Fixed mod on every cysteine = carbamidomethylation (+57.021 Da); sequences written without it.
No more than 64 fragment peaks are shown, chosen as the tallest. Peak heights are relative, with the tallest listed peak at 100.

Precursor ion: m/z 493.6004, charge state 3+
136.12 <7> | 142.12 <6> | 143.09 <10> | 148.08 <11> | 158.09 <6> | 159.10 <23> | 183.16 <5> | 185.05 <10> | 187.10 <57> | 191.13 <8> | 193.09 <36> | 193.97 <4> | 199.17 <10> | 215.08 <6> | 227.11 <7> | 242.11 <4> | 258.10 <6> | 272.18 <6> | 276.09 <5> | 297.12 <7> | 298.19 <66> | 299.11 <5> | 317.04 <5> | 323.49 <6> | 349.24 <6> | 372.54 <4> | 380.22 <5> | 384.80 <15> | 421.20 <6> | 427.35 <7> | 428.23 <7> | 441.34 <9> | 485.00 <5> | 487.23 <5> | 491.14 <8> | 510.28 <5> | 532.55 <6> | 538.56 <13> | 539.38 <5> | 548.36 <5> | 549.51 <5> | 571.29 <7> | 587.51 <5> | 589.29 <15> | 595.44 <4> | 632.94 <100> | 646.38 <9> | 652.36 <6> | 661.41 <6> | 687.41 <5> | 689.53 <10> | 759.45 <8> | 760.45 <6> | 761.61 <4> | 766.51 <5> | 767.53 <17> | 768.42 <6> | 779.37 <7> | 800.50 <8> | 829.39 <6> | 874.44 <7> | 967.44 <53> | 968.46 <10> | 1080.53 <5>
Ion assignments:
y1+ 185.05
a2+ 187.10
b2+ 215.08
b3+ 272.18
y2+ 298.19
y4+ 510.28
y9++ 538.56
b6+ 587.51
y11++ 632.94
y12++ 689.53
Candidate sequences:
* TLGMAISER(+10)PDLR(+10) (confidence 99%)
PTMs: a heavy SILAC label on R9 and a heavy SILAC label on R13 | Calculated monoisotopic mass: 1477.7826 Da | Precursor error: -2.2 ppm | Explained intensity: 37% | Organism: Homo sapiens | Precursor neutral mass: 1477.779 Da

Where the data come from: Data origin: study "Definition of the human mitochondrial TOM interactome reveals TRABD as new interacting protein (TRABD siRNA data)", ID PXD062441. The biological material was derived from Homo sapiens. The sample: strain: HEK293 Flp-In T-REx; material: whole cell lysate; medium: SILAC DMEM high glucose with 10% dialyzed FBS; time: 72 h after siRNA transfection; silac mix: TRABD siRNA versus non-targeting siRNA. For digestion, trypsin was used. The instrument was Orbitrap Ascend, and the fragmentation method was HCD. Fragment m/z values are accurate only to about 0.5.